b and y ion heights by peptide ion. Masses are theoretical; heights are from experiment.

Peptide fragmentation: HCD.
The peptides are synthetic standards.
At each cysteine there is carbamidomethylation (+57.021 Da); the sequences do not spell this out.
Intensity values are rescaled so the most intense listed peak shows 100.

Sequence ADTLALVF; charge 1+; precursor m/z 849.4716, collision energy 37
166.086 | 9 [y1]
187.071 | 20 [b2]
265.155 | 15 [y2]
288.119 | 100 [b3]
401.203 | 82 [b4]
472.240 | 48 [b5]
585.324 | 7 [b6]

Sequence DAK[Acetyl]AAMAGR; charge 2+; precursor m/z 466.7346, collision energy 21
175.119 | 1 [y1]
187.071 | 7 [b2]
232.140 | 5 [y2]
303.178 | 10 [y3]
357.177 | 63 [b3]
373.703 | 57 [y7^2]
409.221 | 6 [y8^2]
428.214 | 16 [b4]
434.218 | 19 [y4]
499.251 | 8 [b5]
505.255 | 51 [y5]
576.292 | 100 [y6]
630.292 | 2 [b6]
746.398 | 15 [y7]

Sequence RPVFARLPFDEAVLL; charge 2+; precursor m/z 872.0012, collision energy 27
245.186 | 3 [y2]
254.161 | 2 [b2]
542.824 | 2 [b9^2]
600.338 | 100 [b10^2]
664.859 | 10 [b11^2]
700.378 | 5 [b12^2]
749.912 | 15 [b13^2]
806.454 | 20 [b14^2]
840.520 | 2 [b7]
903.482 | 2 [y8]
1489.841 | 1 [y13]
1586.894 | 8 [y14]

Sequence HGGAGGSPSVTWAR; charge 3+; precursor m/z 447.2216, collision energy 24
175.119 | 6 [y1]
195.088 | 5 [b2]
219.098 | 1 [b6^2]
246.156 | 10 [y2]
252.109 | 1 [b3]
262.614 | 3 [b7^2]
267.145 | 8 [y4^2]
311.141 | 3 [b8^2]
316.679 | 3 [y5^2]
323.146 | 5 [b4]
354.657 | 5 [b9^2]
380.168 | 6 [b5]
408.722 | 79 [y7^2]
432.235 | 34 [y3]
437.189 | 25 [b6]
452.238 | 1 [y8^2]
454.715 | 4 [b11^2]
524.221 | 87 [b7]
533.283 | 100 [y4]
621.274 | 1 [b8]
632.352 | 37 [y5]
708.306 | 19 [b9]
719.383 | 48 [y6]
807.374 | 6 [b10]
816.436 | 18 [y7]

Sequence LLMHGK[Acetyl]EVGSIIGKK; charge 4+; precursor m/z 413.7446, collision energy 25
147.113 | 9 [y1]
223.160 | 14 [y4^2]
227.175 | 15 [b2]
275.208 | 2 [y2]
279.702 | 9 [y5^2]
323.218 | 7 [y6^2]
332.229 | 50 [y3]
351.729 | 16 [y7^2]
361.705 | 2 [b6^2]
401.263 | 12 [y8^2]
426.226 | 5 [b7^2]
432.254 | 16 [y12^3]
445.313 | 75 [y4]
475.760 | 7 [b8^2]
475.934 | 100 [y13^3]
504.271 | 11 [b9^2]
513.629 | 84 [y14^3]
547.787 | 12 [b10^2]
558.397 | 14 [y5]
579.348 | 22 [y11^2]
645.429 | 14 [y6]
647.878 | 25 [y12^2]
702.451 | 44 [y7]
713.398 | 4 [y13^2]
801.519 | 7 [y8]
851.444 | 10 [b7]
930.562 | 2 [y9]
950.513 | 2 [b8]
1007.534 | 6 [b9]
1094.566 | 10 [b10]

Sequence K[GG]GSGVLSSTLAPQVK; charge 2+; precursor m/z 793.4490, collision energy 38
147.113 | 13 [y1]
246.181 | 13 [y2]
300.167 | 14 [b2]
374.240 | 4 [y3]
387.199 | 9 [b3]
444.220 | 4 [b4]
471.293 | 100 [y4]
542.330 | 21 [y5]
543.289 | 11 [b5]
655.414 | 4 [y6]
656.373 | 6 [b6]
756.461 | 4 [y7]
843.493 | 6 [y8]
930.525 | 12 [y9]
1043.609 | 24 [y10]
1044.568 | 10 [b10]
1199.699 | 3 [y12]

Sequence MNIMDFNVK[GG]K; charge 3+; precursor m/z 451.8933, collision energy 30
147.113 | 26 [y1]
246.091 | 100 [b2]
359.175 | 44 [b3]
389.251 | 66 [y2]
488.319 | 35 [y3]
498.253 | 6 [y7^2]
554.795 | 6 [y8^2]
602.362 | 34 [y4]
605.242 | 15 [b5]
749.430 | 18 [y5]
864.457 | 41 [y6]
995.498 | 42 [y7]